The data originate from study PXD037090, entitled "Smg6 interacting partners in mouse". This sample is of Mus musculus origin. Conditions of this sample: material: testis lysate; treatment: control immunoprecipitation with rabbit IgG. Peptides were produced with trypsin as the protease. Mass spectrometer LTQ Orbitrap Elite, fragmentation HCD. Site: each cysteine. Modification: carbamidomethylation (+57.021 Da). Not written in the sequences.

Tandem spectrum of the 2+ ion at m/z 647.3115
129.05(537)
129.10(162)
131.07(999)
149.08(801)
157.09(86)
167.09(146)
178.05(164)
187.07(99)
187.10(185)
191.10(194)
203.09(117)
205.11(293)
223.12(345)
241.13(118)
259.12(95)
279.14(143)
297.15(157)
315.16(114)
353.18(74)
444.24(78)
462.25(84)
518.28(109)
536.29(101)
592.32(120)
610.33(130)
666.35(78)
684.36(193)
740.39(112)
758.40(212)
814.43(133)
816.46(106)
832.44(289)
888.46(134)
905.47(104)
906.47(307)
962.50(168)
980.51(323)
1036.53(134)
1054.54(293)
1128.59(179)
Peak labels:
191.10  y2 +TA
905.47  y9
187.07  b2 +GE
Best candidate: GETTTKAVDAETA
Confidence in the match: tentative